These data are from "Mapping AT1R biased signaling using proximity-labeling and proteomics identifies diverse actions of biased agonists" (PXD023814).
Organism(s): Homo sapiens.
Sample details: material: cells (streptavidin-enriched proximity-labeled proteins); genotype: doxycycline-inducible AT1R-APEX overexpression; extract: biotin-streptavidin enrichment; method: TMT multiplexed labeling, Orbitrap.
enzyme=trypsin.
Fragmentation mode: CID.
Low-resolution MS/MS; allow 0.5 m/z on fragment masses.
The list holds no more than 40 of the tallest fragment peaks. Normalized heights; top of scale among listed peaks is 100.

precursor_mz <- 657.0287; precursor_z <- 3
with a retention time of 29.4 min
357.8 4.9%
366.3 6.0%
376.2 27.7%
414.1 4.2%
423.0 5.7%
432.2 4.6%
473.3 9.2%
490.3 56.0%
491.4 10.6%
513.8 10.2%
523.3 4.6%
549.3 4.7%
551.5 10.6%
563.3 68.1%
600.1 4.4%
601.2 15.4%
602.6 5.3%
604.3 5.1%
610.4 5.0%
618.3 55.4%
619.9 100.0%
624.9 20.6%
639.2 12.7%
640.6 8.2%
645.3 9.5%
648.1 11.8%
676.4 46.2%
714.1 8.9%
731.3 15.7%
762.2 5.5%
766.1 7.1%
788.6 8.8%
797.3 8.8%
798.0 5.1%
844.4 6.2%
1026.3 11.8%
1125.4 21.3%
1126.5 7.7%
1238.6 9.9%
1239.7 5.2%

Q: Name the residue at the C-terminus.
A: Lysine, symbol K.

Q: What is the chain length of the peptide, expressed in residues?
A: The peptide has 12 residues.

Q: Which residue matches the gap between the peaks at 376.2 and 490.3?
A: It works out to 114.1, which fits asparagine (N) (residue mass 114.0).

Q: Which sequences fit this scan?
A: [TMT6plex]-EYDEPYVLLQNK[TMT6plex] (very strong, 99%)

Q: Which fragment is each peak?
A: 376.2: y1+, 490.3: y2+, 618.3: y3+, 731.3: y4+, 366.3: y4++, 844.4: y5+, 423.0: y5++, 602.6: y8++, 766.1: b4+, 1026.3: b6+, 513.8: b6++, 1125.4: b7+, 563.3: b7++, 1238.6: b8+, 619.9: b8++, 676.4: b9++, 473.3: y2-NH3+, 601.2: y3-NH3+, 788.6: b11-H2O++, 491.4: y2+ iso1, 1126.5: b7+ iso1, 1239.7: b8+ iso1

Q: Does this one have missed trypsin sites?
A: The peptide contains none.

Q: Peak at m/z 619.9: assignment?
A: m/z 619.9 = b8++; the first 8 residues (EYDEPYVL), charge 2+.

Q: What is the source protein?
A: ATP-binding cassette sub-family C member 4 (ABCC4, O15439), residues 1254 to 1265.

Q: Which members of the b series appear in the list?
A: b4, b6, b7, b8 and b9.